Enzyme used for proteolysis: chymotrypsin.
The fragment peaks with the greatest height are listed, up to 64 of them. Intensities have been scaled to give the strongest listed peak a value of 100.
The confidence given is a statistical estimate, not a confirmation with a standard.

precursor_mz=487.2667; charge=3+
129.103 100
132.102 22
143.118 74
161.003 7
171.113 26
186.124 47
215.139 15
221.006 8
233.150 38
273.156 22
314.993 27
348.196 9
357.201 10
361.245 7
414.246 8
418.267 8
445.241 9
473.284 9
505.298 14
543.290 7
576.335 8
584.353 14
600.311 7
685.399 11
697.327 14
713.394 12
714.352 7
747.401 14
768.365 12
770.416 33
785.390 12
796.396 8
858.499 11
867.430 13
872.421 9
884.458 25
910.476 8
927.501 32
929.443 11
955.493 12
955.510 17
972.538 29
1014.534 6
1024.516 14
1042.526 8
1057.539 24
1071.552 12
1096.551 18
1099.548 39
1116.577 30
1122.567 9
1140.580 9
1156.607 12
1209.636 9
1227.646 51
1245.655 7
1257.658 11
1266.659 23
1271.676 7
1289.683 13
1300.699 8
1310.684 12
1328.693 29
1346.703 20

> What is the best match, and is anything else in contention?
AVERKEGNASGKTL
P(correct): 0.99

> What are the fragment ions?
132.102 y1, 143.118 a2, 171.113 b2, 186.124 internal-GK, 215.139 y2-H2O, 233.150 y2, 273.156 internal-SGK, 348.196 b6-H2O(2+), 357.201 b6(2+), 361.245 y3, 414.246 internal-ERK, 418.267 y4, 505.298 y5, 543.290 internal-ERKE, 576.335 y6, 584.353 b5, 685.399 a6, 713.394 b6, 747.401 y8, 770.416 b7, 867.430 b8-NH3, 884.458 b8, 927.501 a9, 955.493 b9, 1014.534 a10, 1024.516 b10-H2O, 1042.526 b10, 1071.552 a11, 1099.548 b11, 1209.636 b12-H2O, 1227.646 b12, 1271.676 y12-H2O, 1289.683 y12, 1300.699 a13, 1310.684 b13-H2O, 1328.693 b13